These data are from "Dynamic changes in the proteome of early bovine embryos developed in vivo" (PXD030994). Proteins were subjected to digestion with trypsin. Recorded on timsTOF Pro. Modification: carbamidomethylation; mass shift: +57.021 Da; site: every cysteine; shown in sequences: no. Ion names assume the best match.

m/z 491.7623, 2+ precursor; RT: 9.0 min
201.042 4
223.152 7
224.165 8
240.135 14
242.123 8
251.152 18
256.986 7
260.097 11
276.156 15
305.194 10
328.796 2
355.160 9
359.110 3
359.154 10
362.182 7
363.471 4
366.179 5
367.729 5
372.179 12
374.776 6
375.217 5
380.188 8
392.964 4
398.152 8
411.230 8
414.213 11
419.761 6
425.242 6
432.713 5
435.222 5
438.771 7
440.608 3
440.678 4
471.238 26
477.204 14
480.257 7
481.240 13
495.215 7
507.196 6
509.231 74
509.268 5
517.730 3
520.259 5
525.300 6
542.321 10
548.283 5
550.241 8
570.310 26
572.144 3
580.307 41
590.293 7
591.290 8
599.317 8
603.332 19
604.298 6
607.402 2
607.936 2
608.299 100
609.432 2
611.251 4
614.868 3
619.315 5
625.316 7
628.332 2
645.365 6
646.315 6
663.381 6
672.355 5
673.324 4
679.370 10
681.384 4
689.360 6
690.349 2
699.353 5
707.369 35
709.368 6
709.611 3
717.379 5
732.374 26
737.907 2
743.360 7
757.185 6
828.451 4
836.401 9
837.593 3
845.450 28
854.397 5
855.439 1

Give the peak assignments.
608.30	b5
509.23	b4
580.31	a5
707.37	b6
845.45	y7
732.37	y6
471.24	internal LEEV
603.33	y5
251.15	b2
276.16	y2
481.24	a4
679.37	a6
836.40	b7
380.19	b3
223.15	a2
590.29	b5-H2O
362.18	b3-H2O
689.36	b6-H2O
375.22	y3

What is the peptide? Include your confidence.
HLEEVVEK, 0.99